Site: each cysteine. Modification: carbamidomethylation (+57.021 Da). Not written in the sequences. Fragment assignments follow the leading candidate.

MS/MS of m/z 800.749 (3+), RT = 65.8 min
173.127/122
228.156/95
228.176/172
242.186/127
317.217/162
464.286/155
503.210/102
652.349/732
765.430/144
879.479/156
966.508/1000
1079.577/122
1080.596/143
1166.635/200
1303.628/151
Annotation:
317.217	y3+ +GIK
464.286	y4+ +F
652.349	y6+ +GM
765.430	y7+ +L
879.479	y8+ +N
966.508	y9+ +S
1079.577	y10+ +I
1166.635	y11+ +S
242.186	b2+ +LK
1303.628	b12-H2O+
503.210	int PEEF
Interpretation: LKPEEFQGGTFSISNLGMFGIK (probable, 90%)
Molecular formula: C110H170N26O32S; Calculated monoisotopic mass: 2399.2195 Da; Intensity explained: 85%; Bond coverage: 9 of 21; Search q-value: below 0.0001; Protein: Acetyltransferase component of pyruvate dehydrogenase complex (CCNA_01803, A0A0H3C893); Protein's organism: Caulobacter vibrioides; Measured neutral mass: 2399.225 Da

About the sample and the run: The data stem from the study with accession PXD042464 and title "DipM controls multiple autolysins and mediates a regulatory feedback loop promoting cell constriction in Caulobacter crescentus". Organism(s): Caulobacter vibrioides. Sample conditions: strain: NA1000 derivative; material: cells; extract: anti-FLAG co-immunoprecipitation after formaldehyde crosslinking. Protease for the digest: trypsin. These are HCD spectra acquired on Q Exactive Plus.